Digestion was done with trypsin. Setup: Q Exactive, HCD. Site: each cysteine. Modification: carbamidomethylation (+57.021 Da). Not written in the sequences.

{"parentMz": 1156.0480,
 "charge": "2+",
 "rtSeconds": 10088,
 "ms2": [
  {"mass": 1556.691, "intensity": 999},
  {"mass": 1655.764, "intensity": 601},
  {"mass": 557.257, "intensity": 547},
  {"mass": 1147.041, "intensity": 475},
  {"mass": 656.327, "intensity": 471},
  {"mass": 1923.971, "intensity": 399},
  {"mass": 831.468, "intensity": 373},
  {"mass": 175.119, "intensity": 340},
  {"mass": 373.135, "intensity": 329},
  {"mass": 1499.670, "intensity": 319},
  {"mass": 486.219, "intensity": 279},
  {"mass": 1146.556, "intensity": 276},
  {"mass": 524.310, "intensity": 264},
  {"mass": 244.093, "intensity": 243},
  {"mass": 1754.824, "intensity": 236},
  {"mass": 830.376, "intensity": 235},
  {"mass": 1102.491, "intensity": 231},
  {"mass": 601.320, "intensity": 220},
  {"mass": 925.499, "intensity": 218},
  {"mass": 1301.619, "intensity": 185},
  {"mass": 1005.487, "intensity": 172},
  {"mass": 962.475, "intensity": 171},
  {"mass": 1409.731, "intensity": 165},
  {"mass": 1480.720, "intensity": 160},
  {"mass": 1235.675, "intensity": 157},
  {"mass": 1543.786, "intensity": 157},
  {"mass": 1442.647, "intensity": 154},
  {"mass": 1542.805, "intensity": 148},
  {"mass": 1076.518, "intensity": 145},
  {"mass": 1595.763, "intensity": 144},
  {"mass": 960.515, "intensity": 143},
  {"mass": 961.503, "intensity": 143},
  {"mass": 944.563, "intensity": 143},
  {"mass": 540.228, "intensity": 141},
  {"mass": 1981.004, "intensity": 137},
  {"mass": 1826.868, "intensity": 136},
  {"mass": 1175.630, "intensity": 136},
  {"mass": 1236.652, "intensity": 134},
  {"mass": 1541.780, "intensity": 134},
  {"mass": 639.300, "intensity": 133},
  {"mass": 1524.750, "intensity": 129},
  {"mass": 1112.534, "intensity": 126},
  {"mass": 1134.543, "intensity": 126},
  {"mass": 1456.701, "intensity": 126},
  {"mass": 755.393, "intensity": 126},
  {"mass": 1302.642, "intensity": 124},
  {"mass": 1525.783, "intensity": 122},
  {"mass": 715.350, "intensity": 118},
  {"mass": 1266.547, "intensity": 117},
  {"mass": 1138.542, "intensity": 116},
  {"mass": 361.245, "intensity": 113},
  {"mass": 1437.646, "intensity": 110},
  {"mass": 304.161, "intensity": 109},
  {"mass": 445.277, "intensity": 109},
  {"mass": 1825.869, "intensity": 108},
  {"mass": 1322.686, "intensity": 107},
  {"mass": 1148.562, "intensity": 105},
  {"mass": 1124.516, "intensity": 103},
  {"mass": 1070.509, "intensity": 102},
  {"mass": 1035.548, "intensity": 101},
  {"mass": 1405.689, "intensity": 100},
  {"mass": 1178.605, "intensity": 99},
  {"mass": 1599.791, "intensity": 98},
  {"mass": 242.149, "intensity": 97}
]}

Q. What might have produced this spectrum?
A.
1. NEELAVVGGGDSACEEAVYLTK (99%)

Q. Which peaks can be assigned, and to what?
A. 244.09 = b2 | 361.25 = y3 | 373.14 = b3 | 486.22 = b4 | 524.31 = y4 | 540.23 = b5-NH3 | 557.26 = b5 | 639.30 = b6-NH3 | 656.33 = b6 | 755.39 = b7 | 1112.53 = y9 | 1147.04 = p-H2O²⁺ | 1442.65 = y13 | 1499.67 = y14 | 1556.69 = y15 | 1655.76 = y16 | 1754.82 = y17 | 1825.87 = y18 | 1826.87 = y18 M+1